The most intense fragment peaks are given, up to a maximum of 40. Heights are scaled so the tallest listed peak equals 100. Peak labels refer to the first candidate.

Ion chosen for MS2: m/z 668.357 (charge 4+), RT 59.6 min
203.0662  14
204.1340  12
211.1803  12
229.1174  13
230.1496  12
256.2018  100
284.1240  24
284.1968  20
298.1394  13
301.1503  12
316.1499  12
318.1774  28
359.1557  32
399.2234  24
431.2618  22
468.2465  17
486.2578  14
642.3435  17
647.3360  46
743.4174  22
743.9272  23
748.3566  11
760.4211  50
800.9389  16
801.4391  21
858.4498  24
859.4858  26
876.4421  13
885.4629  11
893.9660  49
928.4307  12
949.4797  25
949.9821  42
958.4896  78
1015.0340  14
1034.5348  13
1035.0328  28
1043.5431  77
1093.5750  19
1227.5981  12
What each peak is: y2+ at 204.1340 | y3+ at 318.1774 | y4+ at 431.2618 | y6+ at 647.3360 | y7+ at 760.4211 | y8+ at 859.4858 | y13++ at 743.4174 | y14++ at 800.9389 | y15++ at 858.4498 | y16++ at 893.9660 | y17++ at 958.4896 | y18++ at 1015.0340 | y19++ at 1043.5431 | b2+ at 284.1968 | b3+ at 399.2234 | b4+ at 486.2578 | b6+ at 642.3435 | y3-NH3+ at 301.1503 | y16-NH3++ at 885.4629 | y17-H2O++ at 949.4797 | y17-NH3++ at 949.9821 | y19-H2O++ at 1034.5348 | y19-NH3++ at 1035.0328 | b4-H2O+ at 468.2465 | a2+ at 256.2018 | internal DS at 203.0662 | internal LD at 229.1174 | internal LDS-H2O at 298.1394 | internal LDS at 316.1499 | internal DSVG at 359.1557 | y14++ M+1 at 801.4391
Likeliest peptide: [+57.0215]-ILDSVGIEADDDRLNKVISELNGK
Posterior probability: 75%

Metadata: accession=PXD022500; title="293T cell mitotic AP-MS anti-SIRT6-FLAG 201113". Taxon: Homo sapiens. Sample details: strain: HEK293T; material: cells; treatment: paclitaxel (mitotic arrest); time: mitosis; medium: DMEM with 10% fetal bovine serum; extract: anti-FLAG immunoprecipitation, in-gel digest. The digestion used trypsin. MS/MS on Q Exactive HF, fragmentation by HCD.